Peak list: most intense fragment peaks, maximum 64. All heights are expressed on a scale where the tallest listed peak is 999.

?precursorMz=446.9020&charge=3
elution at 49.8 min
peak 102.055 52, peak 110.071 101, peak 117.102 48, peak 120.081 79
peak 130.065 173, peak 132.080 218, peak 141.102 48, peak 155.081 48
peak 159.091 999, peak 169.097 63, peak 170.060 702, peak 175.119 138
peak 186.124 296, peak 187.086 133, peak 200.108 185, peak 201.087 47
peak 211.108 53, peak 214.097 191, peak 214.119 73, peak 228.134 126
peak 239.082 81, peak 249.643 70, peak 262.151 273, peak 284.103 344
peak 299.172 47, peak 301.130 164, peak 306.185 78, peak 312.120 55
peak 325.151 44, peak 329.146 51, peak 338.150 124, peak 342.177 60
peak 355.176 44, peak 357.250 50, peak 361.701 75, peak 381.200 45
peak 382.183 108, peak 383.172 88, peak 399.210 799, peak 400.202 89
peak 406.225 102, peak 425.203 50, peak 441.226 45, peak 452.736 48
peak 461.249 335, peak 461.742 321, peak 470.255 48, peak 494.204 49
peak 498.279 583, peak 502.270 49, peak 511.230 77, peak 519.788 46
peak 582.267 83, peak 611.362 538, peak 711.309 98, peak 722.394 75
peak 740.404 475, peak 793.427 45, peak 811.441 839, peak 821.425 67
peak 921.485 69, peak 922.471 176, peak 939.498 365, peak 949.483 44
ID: WNVQAELVHSR
Reliability: 99%
Close rivals: none
Molecular formula: C59H91N19O17
Bonds covered: 9 of 10
Protein: Chlorophyll a-b binding protein, chloroplastic (lhaB, Q41038)
Fragment annotation:
y1 175.119
y2 262.151
y3 399.210
y3 2+ 200.108
y4 498.279
y4 2+ 249.643
y5 611.362
y5 2+ 306.185
y6 740.404
y7 811.441
y7 2+ 406.225
y8 939.498
y8 2+ 470.255
y9 2+ 519.788
b2 301.130
b3 400.202
y3-H2O 381.200
y6-H2O 722.394
y6-H2O 2+ 361.701
y7-H2O 793.427
y8-H2O 921.485
y8-H2O 2+ 461.249
y8-NH3 2+ 461.742
b2-NH3 284.103
b3-H2O 382.183
b3-NH3 383.172
b4-NH3 511.230
b5-NH3 582.267
b6-NH3 711.309
b8-H2O 922.471
p-NH3 3+ 441.226
internal-NV-CO 186.124
internal-AE 201.087
internal-NV 214.119
internal-VQ 228.134
internal-VQA 299.172
internal-QAE 329.146
internal-NVQ 342.177
imm(E) 102.055
imm(H) 110.071
imm(W) 159.091

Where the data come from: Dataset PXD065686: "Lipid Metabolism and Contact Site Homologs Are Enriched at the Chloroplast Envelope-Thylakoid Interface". organism=Lathyrus oleraceus. Conditions of this sample: material: chloroplast membrane fraction; extract: sucrose gradient membrane fraction, in-gel tryptic digest. The digest was prepared with trypsin. Source instrument: Orbitrap Eclipse.